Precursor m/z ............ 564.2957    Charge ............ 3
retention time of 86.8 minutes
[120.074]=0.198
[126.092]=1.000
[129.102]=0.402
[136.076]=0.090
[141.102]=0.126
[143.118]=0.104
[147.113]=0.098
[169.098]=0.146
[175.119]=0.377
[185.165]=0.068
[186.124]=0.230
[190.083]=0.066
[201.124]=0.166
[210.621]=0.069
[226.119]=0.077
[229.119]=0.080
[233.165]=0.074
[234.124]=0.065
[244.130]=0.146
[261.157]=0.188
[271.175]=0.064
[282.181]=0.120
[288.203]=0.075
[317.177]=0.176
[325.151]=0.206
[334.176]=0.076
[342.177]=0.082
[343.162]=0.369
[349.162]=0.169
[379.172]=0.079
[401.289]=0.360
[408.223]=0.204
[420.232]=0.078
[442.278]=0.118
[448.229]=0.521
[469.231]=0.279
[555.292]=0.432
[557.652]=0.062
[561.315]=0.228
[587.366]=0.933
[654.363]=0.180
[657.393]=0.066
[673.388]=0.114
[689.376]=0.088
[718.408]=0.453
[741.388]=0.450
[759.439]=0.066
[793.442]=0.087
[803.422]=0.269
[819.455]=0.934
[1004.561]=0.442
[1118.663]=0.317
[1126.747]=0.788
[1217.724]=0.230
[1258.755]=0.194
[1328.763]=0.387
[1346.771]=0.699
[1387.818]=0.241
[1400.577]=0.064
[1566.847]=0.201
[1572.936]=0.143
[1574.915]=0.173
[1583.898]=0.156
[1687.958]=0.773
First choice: PHNVLQNFSVFFNK (secure)
PTMs: none | Monoisotopic mass: 1689.8627 Da | Precursor mass error: +1.5 ppm | Intensity explained: 22% | Precursor neutral mass: 1689.865 Da | Specificity: one end was not made by the enzyme
What each peak is:
147.11,y1
261.16,y2
408.22,y3
555.29,y4
654.36,y5
741.39,y6
349.16,b3
448.23,b4
561.32,b5
689.38,b6
803.42,b7
129.10,y1-H2O
244.13,y2-NH3
420.23,a4

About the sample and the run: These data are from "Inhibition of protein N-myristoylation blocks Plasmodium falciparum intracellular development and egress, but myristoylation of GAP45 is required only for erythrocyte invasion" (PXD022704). Sample species: Plasmodium falciparum 3D7. Proteins were proteolysed with trypsin. The data come from Q Exactive.